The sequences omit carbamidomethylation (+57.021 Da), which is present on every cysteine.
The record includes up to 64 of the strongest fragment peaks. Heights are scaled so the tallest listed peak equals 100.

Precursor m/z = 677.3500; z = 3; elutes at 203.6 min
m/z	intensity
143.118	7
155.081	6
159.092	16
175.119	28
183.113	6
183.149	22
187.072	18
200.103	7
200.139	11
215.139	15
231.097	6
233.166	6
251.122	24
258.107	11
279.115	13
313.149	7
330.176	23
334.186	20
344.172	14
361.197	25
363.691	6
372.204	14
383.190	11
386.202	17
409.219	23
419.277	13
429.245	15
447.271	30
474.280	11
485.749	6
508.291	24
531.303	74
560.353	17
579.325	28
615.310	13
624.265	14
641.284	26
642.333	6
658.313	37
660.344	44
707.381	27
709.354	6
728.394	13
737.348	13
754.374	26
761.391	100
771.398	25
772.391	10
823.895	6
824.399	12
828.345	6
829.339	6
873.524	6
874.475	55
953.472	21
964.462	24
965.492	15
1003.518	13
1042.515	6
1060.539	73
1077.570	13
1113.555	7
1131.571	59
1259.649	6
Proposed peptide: (carb)-TGKVDNIQAGELTEGIWR - near certain
Monoisotopic mass: 2029.0229 Da
Mass error: +2.6 ppm
Share of listed intensity explained: 62%
Backbone bonds with an ion: 14 of 17
Taxon: Homo sapiens
Stretches of unproven order: T1-K3, D5-N6
Peaks accounted for:
- 175.12: y1
- 361.20: y2
- 474.28: y3
- 531.30: y4
- 660.34: y5
- 761.39: y6
- 874.48: y7
- 1003.52: y8
- 1060.54: y9
- 1131.57: y10
- 330.18: b3
- 429.25: b4
- 658.31: b6
- 771.40: b7
- 386.20: b7++
- 485.75: b9++
- 344.17: y2-NH3
- 642.33: y5-H2O
- 1113.56: y10-H2O
- 313.15: b3-NH3
- 641.28: b6-NH3
- 754.37: b7-NH3
- 953.47: b9-NH3
- 187.07: int(GE)
- 200.10: int(QA)
- 215.14: int(LT)
- 231.10: int(TE)
- 258.11: int(AGE)
- 159.09: Imm-W

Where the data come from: In terms of species, the sample is from Homo sapiens. Sample details: strain: LoVo. Cleavage enzyme: trypsin. Fragmented using HCD.